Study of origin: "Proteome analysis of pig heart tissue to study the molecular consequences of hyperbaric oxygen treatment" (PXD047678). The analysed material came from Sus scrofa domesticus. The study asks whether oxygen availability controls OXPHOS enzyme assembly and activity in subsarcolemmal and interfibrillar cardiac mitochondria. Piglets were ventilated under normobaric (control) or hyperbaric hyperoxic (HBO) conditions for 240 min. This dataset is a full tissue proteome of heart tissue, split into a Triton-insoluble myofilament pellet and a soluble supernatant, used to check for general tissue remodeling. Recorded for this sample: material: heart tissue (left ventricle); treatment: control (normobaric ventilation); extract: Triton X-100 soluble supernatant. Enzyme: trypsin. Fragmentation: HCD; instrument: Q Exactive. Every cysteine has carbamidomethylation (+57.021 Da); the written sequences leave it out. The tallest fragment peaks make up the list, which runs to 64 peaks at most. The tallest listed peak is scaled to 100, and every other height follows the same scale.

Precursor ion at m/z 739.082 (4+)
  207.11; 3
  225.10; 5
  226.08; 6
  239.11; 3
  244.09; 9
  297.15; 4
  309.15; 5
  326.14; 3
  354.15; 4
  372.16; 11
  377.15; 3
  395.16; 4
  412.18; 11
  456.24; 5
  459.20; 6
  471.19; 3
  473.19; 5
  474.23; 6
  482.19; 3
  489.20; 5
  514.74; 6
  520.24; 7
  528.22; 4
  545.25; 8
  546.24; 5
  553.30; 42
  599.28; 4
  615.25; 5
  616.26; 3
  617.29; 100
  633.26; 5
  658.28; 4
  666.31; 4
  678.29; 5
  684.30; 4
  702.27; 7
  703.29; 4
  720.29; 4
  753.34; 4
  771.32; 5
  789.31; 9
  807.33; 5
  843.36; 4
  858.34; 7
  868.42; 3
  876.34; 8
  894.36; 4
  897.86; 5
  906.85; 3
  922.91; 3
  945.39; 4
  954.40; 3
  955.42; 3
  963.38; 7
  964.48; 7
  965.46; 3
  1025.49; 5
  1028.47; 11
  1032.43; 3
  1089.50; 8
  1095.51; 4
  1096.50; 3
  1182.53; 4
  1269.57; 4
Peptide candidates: {"SFHSSSSSSSSSSSSASHTLPAQDPPM[Oxidation]EK": "85%", "SFHSSSSSSSSSSSSASHTLPAQDPP[Oxidation]MEK": "5%"}
Same sequence; the site is what is uncertain.
Modifications: oxidation on M27 | Chemical formula: C119H185N35O51S | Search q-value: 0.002 | Order not fixed by the main ion series: S1-H3, S10-T19, P21-D24, P26-K29
Assignments for the first candidate: y5 617.29, y5-CH4SO 553.30, b3 372.16, y9 1028.47, int PAQD 412.18, int QD 244.09, b8-H2O 789.31, b9-H2O 876.34, b10-H2O 963.38, y4 520.24, b7-H2O 702.27, y9 2+ 514.74, b4 459.20, y5 2+ 309.15, y4-CH4SO 456.24, b6 633.26, b6-H2O 615.25, b19-H2O 2+ 897.86, int HS 225.10, b8 807.33, b7 720.29, int PAQ 297.15, b3-H2O 354.15, y5-H2O 599.28, b8-H2O 2+ 395.16, b5-H2O 528.22, y7-NH3 843.36, b9 894.36, int PPM[Oxidation]E 471.19, b20-H2O 2+ 954.40, b10-H2O 2+ 482.19, int SHT 326.14, int HT 239.11, a2 207.11, b19 2+ 906.85